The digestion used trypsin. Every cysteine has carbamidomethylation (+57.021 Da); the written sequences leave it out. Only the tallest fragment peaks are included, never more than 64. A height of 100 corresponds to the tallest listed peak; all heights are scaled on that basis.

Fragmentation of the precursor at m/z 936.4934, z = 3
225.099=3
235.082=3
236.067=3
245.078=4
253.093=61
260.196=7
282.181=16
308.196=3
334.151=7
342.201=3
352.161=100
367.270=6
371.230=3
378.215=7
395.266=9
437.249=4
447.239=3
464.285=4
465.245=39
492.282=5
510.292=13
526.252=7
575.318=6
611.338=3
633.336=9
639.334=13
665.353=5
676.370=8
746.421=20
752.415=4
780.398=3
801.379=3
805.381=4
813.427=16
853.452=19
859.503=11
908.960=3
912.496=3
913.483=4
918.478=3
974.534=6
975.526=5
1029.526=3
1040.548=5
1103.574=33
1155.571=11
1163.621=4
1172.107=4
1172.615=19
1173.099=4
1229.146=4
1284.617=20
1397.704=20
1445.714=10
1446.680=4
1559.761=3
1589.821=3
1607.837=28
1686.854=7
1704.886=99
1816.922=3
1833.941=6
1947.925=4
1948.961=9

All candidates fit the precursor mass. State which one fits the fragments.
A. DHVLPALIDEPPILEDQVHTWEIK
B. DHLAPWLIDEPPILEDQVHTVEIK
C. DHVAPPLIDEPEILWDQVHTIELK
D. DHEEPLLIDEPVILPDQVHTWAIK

(A)
Count the b and y ions that match: 22 for A, 2 for B, 3 for C and 4 for D.

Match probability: 99%
Interpreted peaks: 225.099 = a2+ | 235.082 = b2-H2O+ | 245.078 = DE internal | 253.093 = b2+ | 260.196 = y2+ | 282.181 = LPA internal | 308.196 = PPI internal | 334.151 = b3-H2O+ | 342.201 = LID internal | 352.161 = b3+ | 371.230 = y3-H2O+ | 395.266 = LPAL internal | 437.249 = a4+ | 447.239 = b4-H2O+ | 465.245 = b4+ | 510.292 = PALID internal | 575.318 = y4+ | 633.336 = b6+ | 639.334 = PALIDE internal | 665.353 = PPILED internal | 676.370 = y5+ | 746.421 = b7+ | 813.427 = y6+ | 859.503 = b8+ | 908.960 = y15-NH3++ | 912.496 = y7+ | 974.534 = b9+ | 1040.548 = y8+ | 1103.574 = b10+ | 1155.571 = y9+ | 1172.107 = y20++ | 1284.617 = y10+ | 1397.704 = y11+ | 1589.821 = y13-H2O+ | 1607.837 = y13+ | 1704.886 = y14+ | 1816.922 = y15-NH3+ | 1833.941 = y15+ | 1948.961 = y16+